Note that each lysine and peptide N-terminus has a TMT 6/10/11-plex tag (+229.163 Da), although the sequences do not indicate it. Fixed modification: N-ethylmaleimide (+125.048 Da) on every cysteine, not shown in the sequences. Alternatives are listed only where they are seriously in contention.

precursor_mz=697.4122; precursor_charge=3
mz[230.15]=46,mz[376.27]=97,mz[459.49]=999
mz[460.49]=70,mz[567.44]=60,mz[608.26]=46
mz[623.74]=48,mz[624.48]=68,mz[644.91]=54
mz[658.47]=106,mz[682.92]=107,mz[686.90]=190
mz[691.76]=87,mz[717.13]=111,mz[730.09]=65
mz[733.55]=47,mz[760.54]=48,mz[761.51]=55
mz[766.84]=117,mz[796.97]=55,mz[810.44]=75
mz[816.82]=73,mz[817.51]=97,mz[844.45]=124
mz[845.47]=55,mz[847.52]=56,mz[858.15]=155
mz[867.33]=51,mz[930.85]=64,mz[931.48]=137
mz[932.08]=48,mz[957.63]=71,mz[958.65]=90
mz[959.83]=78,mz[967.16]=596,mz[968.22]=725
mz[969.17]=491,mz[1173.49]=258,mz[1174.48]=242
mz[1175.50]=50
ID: CTVGEITDALKK (99%)
Modified residues: only the fixed ones
Monoisotopic mass: 2089.2062 Da
Precursor error: +4.1 ppm
Matched intensity: 38%
Bonds covered: 7 of 11
Protein match: Methylmalonyl-CoA mutase, mitochondrial (Mmut, P16332)
Position in protein: 558-569
Species: Mus musculus
Labelled peaks: y8+++ or y4++ (459.49), b8 (1173.49), b11++ (858.15), b5 (844.45), y10++ (766.84), y9++ (717.13), b3 (658.47), y1 (376.27), parent-H2O+++ (691.76), b6 (957.63), y6++ (567.44), b5 iso1 (845.47), y2 (733.55)

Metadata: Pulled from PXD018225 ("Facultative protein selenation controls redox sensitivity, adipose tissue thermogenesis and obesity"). Source species: Mus musculus. Enzyme: trypsin. The measurements used LTQ Orbitrap Velos as the mass spectrometer and CID for fragmentation. Fragment masses are of low resolution, good to about 0.5 m/z.